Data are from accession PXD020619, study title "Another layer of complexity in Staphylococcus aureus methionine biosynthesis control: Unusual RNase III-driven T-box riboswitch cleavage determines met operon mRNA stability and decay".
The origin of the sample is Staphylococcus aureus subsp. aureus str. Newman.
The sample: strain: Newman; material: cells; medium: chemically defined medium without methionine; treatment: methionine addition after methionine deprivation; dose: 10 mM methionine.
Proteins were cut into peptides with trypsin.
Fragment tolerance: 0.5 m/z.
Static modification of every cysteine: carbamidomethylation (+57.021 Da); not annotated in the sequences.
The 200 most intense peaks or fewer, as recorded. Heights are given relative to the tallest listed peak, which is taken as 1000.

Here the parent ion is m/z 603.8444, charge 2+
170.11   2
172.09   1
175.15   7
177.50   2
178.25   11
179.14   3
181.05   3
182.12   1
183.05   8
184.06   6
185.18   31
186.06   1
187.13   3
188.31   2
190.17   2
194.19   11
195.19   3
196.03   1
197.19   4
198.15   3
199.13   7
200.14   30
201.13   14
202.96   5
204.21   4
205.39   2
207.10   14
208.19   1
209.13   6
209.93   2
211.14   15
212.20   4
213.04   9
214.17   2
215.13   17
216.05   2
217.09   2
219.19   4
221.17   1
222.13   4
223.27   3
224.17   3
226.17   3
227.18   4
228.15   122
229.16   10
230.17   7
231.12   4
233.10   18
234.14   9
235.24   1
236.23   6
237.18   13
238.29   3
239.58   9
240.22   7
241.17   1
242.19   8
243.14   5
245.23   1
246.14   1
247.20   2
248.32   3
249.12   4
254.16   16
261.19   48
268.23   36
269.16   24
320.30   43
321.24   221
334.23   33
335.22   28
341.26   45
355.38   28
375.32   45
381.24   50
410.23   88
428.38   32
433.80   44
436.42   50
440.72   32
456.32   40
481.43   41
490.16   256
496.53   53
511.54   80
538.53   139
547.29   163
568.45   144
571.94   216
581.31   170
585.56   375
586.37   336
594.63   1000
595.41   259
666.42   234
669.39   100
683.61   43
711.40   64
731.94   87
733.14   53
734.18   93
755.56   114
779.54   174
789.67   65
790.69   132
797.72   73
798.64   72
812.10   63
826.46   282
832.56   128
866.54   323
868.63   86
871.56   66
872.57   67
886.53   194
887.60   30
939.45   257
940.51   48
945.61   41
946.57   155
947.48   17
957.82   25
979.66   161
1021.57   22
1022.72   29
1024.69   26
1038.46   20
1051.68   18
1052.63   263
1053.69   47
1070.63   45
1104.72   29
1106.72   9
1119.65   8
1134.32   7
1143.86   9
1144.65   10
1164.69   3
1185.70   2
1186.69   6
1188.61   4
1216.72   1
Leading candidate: LNLSLTEDK(+8)R(+10)
Probability correct: 0.99
Modifications: a heavy SILAC label on K9 and a heavy SILAC label on R10; Chemical formula: C38[13C]12H89N9[15N]6O18; Matched intensity: 37%; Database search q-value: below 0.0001; Protein: Uncharacterized protein (NWMN_0376, A0A0H3KAU7); Position in protein: 25-34; Taxon: Staphylococcus aureus; Order not shown by the fragments: L1-N2, T6-E7
Identified fragments: 185.18 (y1); 200.14 (a2); 228.15 (b2); 321.24 (y2); 341.26 (b3); 410.23 (b4-H2O); 428.38 (b4); 433.80 (y7^2); 436.42 (y3); 538.53 (y9-H2O^2); 547.29 (y9^2 or y4-H2O); 594.63 (parent-H2O^2); 666.42 (y5); 779.54 (y6); 866.54 (y7); 886.53 (b8); 887.60 (b8+i); 979.66 (y8); 1022.72 (b9)